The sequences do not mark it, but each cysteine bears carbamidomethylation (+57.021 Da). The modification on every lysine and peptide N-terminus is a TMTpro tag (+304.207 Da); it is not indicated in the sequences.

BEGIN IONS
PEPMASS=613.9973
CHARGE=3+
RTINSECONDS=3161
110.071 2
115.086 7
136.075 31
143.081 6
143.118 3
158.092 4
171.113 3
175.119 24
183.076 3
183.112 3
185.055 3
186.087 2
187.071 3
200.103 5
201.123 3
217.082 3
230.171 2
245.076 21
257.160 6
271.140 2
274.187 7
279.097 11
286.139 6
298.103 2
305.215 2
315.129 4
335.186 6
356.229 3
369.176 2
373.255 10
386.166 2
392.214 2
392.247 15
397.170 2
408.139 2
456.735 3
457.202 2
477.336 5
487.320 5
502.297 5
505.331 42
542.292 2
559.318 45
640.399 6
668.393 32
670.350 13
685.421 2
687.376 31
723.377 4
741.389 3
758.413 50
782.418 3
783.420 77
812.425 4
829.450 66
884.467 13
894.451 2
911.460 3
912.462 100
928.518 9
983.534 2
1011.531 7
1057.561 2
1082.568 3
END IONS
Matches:
  SLYDEVAAQGEVVR	99%
Calculated monoisotopic mass: 1838.9699 Da
Precursor error: +0.1 ppm
Bond coverage: 13 of 13
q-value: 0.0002
Order not fixed by the main ion series: none
Explained peaks:
- 115.086: int. AA-CO
- 136.075: immonium Y
- 143.081: int. AA
- 143.118: int. VA-CO
- 158.092: y1-NH3
- 171.113: int. VA
- 175.119: y1
- 186.087: int. QG
- 187.071: int. GE
- 200.103: int. AQ
- 217.082: int. DE-CO
- 245.076: int. DE
- 257.160: y2-NH3
- 271.140: int. AAQ
- 274.187: y2
- 279.097: int. YD
- 286.139: int. GEV
- 305.215: intact tag
- 315.129: int. QGE
- 335.186: y6-H2O++
- 356.229: y3-NH3
- 373.255: y3
- 386.166: int. AQGE
- 392.247: b1
- 408.139: int. YDE
- 477.336: a2
- 487.320: b2-H2O
- 502.297: y4
- 505.331: b2
- 542.292: y5-NH3
- 559.318: y5
- 640.399: a3
- 668.393: b3
- 670.350: y6-NH3
- 687.376: y6
- 741.389: y7-NH3
- 758.413: y7
- 783.420: b4
- 812.425: y8-NH3
- 829.450: y8
- 884.467: a5
- 894.451: b5-H2O
- 912.462: b5
- 928.518: y9
- 983.534: a6
- 1011.531: b6
- 1057.561: y10
- 1082.568: b7

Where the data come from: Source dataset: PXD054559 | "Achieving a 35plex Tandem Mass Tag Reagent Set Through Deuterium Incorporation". In terms of species, the sample is from Homo sapiens. Peptides were produced with trypsin as the protease. The fragments were produced by HCD.